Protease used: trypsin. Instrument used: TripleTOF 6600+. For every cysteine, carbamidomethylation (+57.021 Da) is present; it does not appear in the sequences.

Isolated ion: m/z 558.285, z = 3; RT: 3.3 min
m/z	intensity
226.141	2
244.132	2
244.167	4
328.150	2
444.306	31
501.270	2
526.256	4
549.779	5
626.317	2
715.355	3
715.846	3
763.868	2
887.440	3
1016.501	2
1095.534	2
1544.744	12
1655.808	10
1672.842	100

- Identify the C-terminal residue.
  Lysine [K].

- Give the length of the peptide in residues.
  14 residues.

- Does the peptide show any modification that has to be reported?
  No reportable modification.

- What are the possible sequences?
  1) KDTSKPEEEKEQPK | very strong, 99%

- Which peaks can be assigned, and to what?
  b2 = 244.132, y2 = 244.167, b3-NH3 = 328.150, y4 = 501.270, b12²⁺ = 715.355, b13²⁺ = 763.868, y7 = 887.440, y8 = 1016.501, y9-H2O = 1095.534, y13 = 1544.744, precursor = 1672.842

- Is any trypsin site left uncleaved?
  Yes, 2: after K1 and K10.

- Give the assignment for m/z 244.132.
  Ion: b2. m/z: 244.132. Corresponds to the first 2 residues (KD), charge 1+.